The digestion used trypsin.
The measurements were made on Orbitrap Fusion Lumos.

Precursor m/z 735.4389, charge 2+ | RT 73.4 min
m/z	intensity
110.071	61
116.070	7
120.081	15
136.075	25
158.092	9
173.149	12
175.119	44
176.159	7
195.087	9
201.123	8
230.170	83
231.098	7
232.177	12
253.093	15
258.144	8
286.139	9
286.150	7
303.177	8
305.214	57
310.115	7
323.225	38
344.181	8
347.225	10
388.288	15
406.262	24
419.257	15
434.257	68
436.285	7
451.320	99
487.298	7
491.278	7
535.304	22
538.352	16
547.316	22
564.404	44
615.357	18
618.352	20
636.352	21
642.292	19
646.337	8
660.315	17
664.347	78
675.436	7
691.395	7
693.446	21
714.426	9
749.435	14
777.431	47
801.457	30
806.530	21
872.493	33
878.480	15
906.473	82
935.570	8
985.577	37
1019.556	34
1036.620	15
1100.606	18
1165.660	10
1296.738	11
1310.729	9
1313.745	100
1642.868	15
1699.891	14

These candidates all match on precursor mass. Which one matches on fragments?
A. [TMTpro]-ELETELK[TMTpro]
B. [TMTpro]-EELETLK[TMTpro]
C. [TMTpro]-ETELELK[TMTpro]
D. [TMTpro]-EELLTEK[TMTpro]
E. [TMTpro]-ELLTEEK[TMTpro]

Candidate C: [TMTpro]-ETELELK[TMTpro].

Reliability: confident
Assignments: 451.32 y1 +K[TMTpro], 564.40 y2 +L, 693.45 y3 +E, 806.53 y4 +L, 935.57 y5 +E, 1036.62 y6 +T, 434.26 b1 +[TMTpro]-E, 535.30 b2 +T, 664.35 b3 +E, 777.43 b4 +L, 906.47 b5 +E, 1019.56 b6 +L, 675.44 y3-H2O, 646.34 b3-H2O, 406.26 a1, 636.35 a3, 749.44 a4, 878.48 a5, 344.18 internal TEL, 305.21 whole tag